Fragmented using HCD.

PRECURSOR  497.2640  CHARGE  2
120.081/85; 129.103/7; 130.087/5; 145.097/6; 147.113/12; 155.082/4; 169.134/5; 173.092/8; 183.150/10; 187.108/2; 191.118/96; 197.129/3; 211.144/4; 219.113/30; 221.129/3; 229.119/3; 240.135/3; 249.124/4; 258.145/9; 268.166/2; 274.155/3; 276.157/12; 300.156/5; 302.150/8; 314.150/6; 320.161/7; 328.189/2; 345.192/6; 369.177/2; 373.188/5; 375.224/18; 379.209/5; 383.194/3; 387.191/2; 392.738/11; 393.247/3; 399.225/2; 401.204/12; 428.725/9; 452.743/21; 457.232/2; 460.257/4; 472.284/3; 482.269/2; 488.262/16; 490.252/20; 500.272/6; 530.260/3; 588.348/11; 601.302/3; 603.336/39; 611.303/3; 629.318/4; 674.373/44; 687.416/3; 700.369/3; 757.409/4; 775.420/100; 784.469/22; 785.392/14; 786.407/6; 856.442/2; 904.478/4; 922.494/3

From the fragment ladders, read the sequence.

Precursor neutral mass is 992.513 Da (m/z 497.2640, charge state 2+).

y series read C-terminus first; origin at water plus a proton (19.018):
y1 147.113: +128.095 = K
y2 276.157: +129.044 = E
y3 375.224: +99.067 = V
y4 490.252: +115.028 = D
y5 603.336: +113.084 = L/I
y6 674.373: +71.037 = A
y7 775.420: +101.047 = T
y8 922.494: +147.074 = F
Last y ion to whole peptide (MH+): 71.03 = A

b series, reading in from the N-terminus, initial value a proton (1.007):
b2 219.113: +218.106 = a gap, perhaps A + F
b3 320.161: +101.048 = T

Record: peptide AFTALDVEK, matched; mass 992.518 Da, calculated. The mass differences alone cannot distinguish L from I.

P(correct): 99%
Labelled peaks:
- 120.081: F immonium
- 129.103: y1-18
- 130.087: y1-17
- 145.097: int TA-28
- 147.113: y1
- 155.082: int TA-18
- 173.092: int TA
- 191.118: a2
- 219.113: b2
- 221.129: int FT-28
- 229.119: int LD
- 249.124: int FT
- 258.145: y2-18
- 276.157: y2
- 300.156: int ALD
- 302.150: b3-18
- 320.161: b3
- 328.189: int LDV
- 373.188: b4-18
- 375.224: y3
- 379.209: y7-18(2+)
- 399.225: int ALDV
- 401.204: int TALD
- 452.743: y8-18(2+)
- 457.232: int LDVE
- 488.262: precursor-18(2+)
- 490.252: y4
- 601.302: b6-18
- 603.336: y5
- 674.373: y6
- 700.369: b7-18
- 757.409: y7-18
- 775.420: y7
- 904.478: y8-18
- 922.494: y8